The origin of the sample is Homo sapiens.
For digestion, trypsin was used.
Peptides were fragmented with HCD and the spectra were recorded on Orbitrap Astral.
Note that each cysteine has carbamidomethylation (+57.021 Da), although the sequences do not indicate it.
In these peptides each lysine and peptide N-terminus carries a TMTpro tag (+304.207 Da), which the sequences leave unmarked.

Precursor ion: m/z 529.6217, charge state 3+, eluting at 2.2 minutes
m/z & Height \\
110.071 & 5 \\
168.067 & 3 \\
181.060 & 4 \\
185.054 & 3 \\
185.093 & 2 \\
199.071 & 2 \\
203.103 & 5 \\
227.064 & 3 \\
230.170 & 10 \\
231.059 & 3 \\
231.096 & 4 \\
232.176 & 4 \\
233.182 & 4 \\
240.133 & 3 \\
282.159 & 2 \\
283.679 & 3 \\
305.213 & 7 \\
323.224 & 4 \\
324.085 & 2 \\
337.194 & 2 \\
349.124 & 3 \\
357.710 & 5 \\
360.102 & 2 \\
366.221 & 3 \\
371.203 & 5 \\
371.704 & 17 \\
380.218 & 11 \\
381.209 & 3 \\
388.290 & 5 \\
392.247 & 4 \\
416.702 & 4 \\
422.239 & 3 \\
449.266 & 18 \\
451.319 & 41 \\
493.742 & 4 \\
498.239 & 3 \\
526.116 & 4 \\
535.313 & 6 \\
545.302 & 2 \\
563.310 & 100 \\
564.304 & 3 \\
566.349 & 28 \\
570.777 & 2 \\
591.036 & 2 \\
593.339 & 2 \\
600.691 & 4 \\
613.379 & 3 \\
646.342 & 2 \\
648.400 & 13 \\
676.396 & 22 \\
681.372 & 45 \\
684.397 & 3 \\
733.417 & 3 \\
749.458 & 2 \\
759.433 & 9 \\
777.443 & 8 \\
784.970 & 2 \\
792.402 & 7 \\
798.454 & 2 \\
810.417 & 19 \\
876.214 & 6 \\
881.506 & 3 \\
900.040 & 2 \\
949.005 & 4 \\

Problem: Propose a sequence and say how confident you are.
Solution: SGNLTEDDK, 0.99

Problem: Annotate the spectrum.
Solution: 563.310 [b3], 681.372 [y3], 451.319 [y1], 566.349 [y2], 676.396 [b4], 810.417 [y4], 449.266 [b2], 648.400 [a4], 759.433 [b5-H2O], 777.443 [b5], 305.213 [tag ion], 792.402 [y4-H2O], 535.313 [a3], 203.103 [int(TE-CO)], 392.247 [b1], 231.096 [int(TE)], 283.679 [y2++], 231.059 [int(DD)], 360.102 [int(EDD)], 545.302 [b3-H2O]

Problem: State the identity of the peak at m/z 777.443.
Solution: At m/z 777.443: b5, corresponding to the first 5 residues (SGNLT), charge 1+.

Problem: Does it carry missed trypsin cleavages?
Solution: None present.

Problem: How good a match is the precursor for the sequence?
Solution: The calculated m/z equals 529.6221; accordingly, the error equals -0.7 ppm.